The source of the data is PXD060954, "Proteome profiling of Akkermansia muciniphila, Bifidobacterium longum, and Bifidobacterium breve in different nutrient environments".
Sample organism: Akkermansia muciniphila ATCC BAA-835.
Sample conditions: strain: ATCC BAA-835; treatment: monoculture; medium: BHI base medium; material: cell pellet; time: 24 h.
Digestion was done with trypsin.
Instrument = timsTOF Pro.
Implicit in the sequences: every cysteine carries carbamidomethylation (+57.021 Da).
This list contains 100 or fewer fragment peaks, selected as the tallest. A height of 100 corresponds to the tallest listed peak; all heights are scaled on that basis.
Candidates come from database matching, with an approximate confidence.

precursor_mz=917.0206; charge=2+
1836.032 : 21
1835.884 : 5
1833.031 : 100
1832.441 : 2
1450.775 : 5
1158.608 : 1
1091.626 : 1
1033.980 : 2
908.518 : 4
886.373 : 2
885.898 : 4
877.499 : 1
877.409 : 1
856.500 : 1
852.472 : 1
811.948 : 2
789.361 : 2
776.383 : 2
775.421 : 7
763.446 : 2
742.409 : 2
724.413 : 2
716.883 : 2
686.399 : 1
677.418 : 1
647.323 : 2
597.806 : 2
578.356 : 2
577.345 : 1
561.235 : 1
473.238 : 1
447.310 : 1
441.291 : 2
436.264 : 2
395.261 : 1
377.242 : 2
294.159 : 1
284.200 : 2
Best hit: IVAVGHVSNTLGTVNPVR, probability 90%
Modifications: none
Chemical formula: C80H137N25O24
Calculated mass: 1832.0268 Da
Precursor mass error: -0.1 ppm
Intensity explained: 66%
Protein match: Cysteine desulfurase (Amuc_0193, B2UM88)
Position in protein: 167-184
Protein's organism: Akkermansia muciniphila
Peaks accounted for: 1833.031 -> precursor | 775.421 -> y15^2 | 1450.775 -> y14 | 908.518 -> precursor-NH3^2 | 742.409 -> y7 | 716.883 -> y14-H2O^2 | 284.200 -> b3 | 724.413 -> y7-H2O | 763.446 -> b8 | 577.345 -> b6 | 1091.626 -> b11 | 877.499 -> b9